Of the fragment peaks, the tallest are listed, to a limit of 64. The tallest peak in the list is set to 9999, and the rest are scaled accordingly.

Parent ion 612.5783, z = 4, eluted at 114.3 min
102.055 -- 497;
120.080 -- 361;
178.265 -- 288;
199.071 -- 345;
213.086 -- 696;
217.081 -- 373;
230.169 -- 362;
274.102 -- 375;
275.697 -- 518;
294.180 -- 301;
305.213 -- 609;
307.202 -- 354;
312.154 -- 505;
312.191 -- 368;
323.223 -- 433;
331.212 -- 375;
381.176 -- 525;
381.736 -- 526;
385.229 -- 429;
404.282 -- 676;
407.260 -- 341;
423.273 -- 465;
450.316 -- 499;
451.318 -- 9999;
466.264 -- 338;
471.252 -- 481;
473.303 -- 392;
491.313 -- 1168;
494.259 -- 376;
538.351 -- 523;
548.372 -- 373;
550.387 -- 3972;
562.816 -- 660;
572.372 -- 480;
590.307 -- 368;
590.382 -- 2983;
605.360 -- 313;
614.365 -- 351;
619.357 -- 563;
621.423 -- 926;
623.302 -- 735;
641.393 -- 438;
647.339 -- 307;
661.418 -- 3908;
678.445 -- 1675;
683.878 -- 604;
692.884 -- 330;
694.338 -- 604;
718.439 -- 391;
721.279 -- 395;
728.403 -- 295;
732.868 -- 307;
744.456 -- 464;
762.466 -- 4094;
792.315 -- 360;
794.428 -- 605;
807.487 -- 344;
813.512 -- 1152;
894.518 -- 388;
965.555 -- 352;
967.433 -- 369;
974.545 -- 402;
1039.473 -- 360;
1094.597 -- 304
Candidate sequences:
1) (+304.21)-VSVATPDVS(+79.97)LEASEGAVK(+304.21) [0.99]
Modifications: a TMTpro tag on the N-terminus, phosphorylation on S9 and a TMTpro tag on K18; Monoisotopic mass: 2446.2853 Da; Error: -0.5 ppm; Explained intensity: 70%; Order taken from the database: P6-D7, V8-L10
Peak labels:
| m/z | ion |
|---|---|
| 451.32 | y1 |
| 762.47 | b5 |
| 550.39 | y2 |
| 661.42 | b4 |
| 590.38 | b3 |
| 678.45 | y4 |
| 491.31 | b2 |
| 621.42 | y3 |
| 213.09 | PD internal |
| 404.28 | b1 |
| 305.21 | intact tag |
| 794.43 | y13-H3PO4++ |
| 275.70 | y2++ |
| 312.15 | PDV internal |
| 102.06 | imm. E |
| 572.37 | b3-H2O |
| 744.46 | b5-H2O |
| 974.55 | b7 |
| 721.28 | PDVS(+79.97)LE internal |
| 473.30 | b2-H2O |
| 894.52 | y6 |
| 274.10 | SEG internal |
| 331.21 | y4-NH3++ |
| 217.08 | SE internal |
| 965.56 | y7 |
| 199.07 | SE-H2O internal |
| 807.49 | y5 |
| 1094.60 | y8 |

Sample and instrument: Sample details: fraction: 1. Proteins were digested with trypsin. Fragmentation technique: HCD.